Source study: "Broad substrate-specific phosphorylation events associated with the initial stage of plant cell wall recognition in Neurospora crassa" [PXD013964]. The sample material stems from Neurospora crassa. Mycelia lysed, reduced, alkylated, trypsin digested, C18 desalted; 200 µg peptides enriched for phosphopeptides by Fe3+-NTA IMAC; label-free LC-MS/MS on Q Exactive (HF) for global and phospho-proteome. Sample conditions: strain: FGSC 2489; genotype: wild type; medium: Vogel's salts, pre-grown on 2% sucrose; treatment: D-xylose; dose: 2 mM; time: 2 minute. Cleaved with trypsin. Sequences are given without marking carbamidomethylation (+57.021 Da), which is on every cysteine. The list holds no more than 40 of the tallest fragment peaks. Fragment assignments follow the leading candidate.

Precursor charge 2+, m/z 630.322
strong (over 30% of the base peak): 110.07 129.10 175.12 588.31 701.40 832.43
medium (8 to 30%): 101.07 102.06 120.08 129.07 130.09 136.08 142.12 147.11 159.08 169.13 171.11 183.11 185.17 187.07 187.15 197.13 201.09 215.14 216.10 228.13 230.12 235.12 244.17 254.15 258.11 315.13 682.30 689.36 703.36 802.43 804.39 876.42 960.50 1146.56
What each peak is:
175.12 → y1 +R
588.31 → y6
701.40 → y7 +L
832.43 → y8 +M
960.50 → y9 +Q
1146.56 → y11 +GE
171.11 → b2 +LG
228.13 → int(LGG)
315.13 → int(GEQ)
101.07 → immonium Q
102.06 → immonium E
Candidate: LGEQMLGGGLER
How sure: 99%
Alternatives: -
Mods: none; Elemental formula: C52H90N16O18S; Source protein: dynamin GTPase (NCU01255, F5HC00); Organism: Neurospora crassa; Order taken from the database: G7-E11